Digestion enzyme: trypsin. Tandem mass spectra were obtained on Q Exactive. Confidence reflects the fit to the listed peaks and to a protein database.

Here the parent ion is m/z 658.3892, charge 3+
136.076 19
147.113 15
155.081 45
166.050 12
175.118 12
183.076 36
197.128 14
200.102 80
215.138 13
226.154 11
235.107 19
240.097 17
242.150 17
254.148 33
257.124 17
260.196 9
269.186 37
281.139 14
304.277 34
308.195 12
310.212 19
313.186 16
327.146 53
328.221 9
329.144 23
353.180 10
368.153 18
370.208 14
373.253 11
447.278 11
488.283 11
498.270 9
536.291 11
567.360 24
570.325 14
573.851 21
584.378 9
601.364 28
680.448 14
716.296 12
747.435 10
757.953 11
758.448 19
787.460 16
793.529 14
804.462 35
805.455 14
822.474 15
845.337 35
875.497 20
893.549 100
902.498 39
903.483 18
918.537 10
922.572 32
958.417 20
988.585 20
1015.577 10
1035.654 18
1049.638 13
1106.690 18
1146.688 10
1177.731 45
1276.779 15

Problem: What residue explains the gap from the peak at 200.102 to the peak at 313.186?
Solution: Delta = 113.084; match: leucine or isoleucine (L/I) (residue mass 113.084).

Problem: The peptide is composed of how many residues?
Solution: Peptide length = 18 residues.

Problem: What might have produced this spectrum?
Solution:
  AQLQQQVAALEILHAVLK: firm, 99%

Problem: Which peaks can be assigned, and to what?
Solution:
147.113  y(1)+
183.076  b(2)-NH3+
200.102  b(2)+
242.150  int. VAA
260.196  y(2)+
313.186  b(3)+
370.208  int. QLQ
567.360  y(5)+
680.448  y(6)+
757.953  y(14)-H2O++
758.448  y(14)-NH3++
793.529  y(7)+
822.474  y(15)-NH3++
922.572  y(8)+
1035.654  y(9)+
1106.690  y(10)+
1177.731  y(11)+

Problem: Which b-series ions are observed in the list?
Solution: b2 and b3.

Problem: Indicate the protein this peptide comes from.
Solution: Importin-beta N-terminal domain-containing protein (TGGT1_253730, S7VVD4), residues 171 to 188.